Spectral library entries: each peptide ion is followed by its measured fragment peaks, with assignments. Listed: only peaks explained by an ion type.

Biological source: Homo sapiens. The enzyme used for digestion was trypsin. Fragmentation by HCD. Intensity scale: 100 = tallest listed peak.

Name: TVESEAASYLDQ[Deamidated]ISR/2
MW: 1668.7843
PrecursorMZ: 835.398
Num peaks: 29
102.055 21 immonium E
136.076 39 immonium Y
159.076 9 int(AS)
173.129 100 a2
175.119 24 y1
183.113 10 b2-H2O
199.072 11 int(ES-H2O)
201.087 8 int(EA)
201.124 76 b2
215.139 10 int(Q[Deamidated]I-CO)
217.082 13 int(ES)
229.118 19 int(VE)
243.134 9 int(Q[Deamidated]I)
262.151 9 y2
288.120 7 int(SEA)
330.167 21 b3
399.187 10 b4-H2O
504.278 20 y4
528.230 8 b5-H2O
619.307 16 y5
732.389 16 y6
895.449 23 y7
982.486 54 y8
1053.520 53 y9
1124.558 47 y10
1253.594 14 y11
1340.634 25 y12
1451.676 7 y13-H2O
1469.671 26 y13
Confidence: confident

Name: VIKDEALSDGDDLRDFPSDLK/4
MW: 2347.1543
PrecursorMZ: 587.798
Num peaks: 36
120.081 5 immonium F
129.103 47 y1-H2O
130.087 17 y1-NH3
147.113 31 y1
175.071 6 int(SD-CO)
185.165 34 a2
201.124 5 int(LS)
203.067 10 int(SD)
213.160 10 b2
242.187 11 y2-H2O
244.130 12 int(KD)
245.078 6 int(DE)
260.197 71 y2
282.109 5 int(PSD-H2O)
300.120 13 int(PSD)
316.114 14 int(DEA)
375.225 5 y3
444.209 30 int(KDEA)
456.282 5 b4
545.800 38 y9²⁺
559.310 18 y5
603.313 13 y10²⁺
628.367 5 a6
638.353 7 b6-H2O
656.363 62 b6
660.824 5 y11²⁺
689.337 65 y12²⁺
706.379 15 y6
712.679 8 y19³⁺
737.839 5 y13-H2O²⁺
746.851 48 y13²⁺
769.448 11 b7
781.359 10 y14-H2O²⁺
790.366 100 y14²⁺
846.909 10 y15²⁺
995.451 5 y18-H2O²⁺
Confidence: confident

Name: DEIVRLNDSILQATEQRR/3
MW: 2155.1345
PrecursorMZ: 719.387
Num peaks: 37
101.071 12 immonium Q
112.088 12 immonium R-NH3
175.119 42 y1
217.082 16 a2
230.143 38 y3²⁺
245.077 42 b2
343.162 10 int(LND)
358.161 25 b3
444.737 10 y7²⁺
501.279 8 y8²⁺
521.762 9 b9²⁺
601.336 93 y10²⁺
613.329 8 b5
638.030 51 y16³⁺
672.343 17 y5-NH3
681.044 100 y17³⁺
713.384 16 prec-H2O³⁺
713.714 39 prec-NH3³⁺
715.872 21 y12²⁺
743.380 33 y6-NH3
760.404 8 y6
772.412 34 y13²⁺
841.953 33 y14-NH3²⁺
871.441 30 y7-NH3
888.462 8 y7
891.483 32 y15-NH3²⁺
891.984 38 y15-NH3²⁺ 13C
948.026 10 y16-NH3²⁺
955.485 56 b8
984.525 18 y8-NH3
991.521 19 b17²⁺
1024.516 14 b9-H2O
1042.515 41 b9
1127.610 9 a10
1155.602 44 b10
1268.685 19 b11
1697.869 8 b15
Confidence: confident

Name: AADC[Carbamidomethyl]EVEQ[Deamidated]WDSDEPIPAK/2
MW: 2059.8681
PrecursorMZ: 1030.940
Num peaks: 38
102.056 6 immonium E
129.102 13 y1-H2O
130.086 9 y1-NH3
133.043 5 immonium C(cam)
141.102 3 int(PA-CO)
143.082 8 b2
147.113 23 y1
169.097 7 int(PA)
201.124 6 y2-NH3
218.150 7 y2
258.109 14 b3
259.091 3 int(EQ[Deamidated])
276.065 11 int(DC[Carbamidomethyl])
290.080 11 int(C[Carbamidomethyl]E)
297.191 3 y3-H2O
315.202 100 y3
389.149 8 int(C[Carbamidomethyl]EV)
405.105 14 int(DC[Carbamidomethyl]E)
418.137 7 b4
476.144 6 int(ADC[Carbamidomethyl]E)
504.170 6 int(WDSD)
525.340 23 y5
529.169 3 b5-H2O
547.181 19 b5
618.250 7 a6
646.248 16 b6
654.380 3 y6
775.291 6 b7
856.441 14 y8
904.335 9 b8
971.464 20 y9
1157.551 28 y10
1286.589 25 y11
1397.612 6 y12-H2O
1415.629 39 y12
1514.713 13 y13
1515.706 17 y13 13C
1643.724 5 y14
Confidence: confident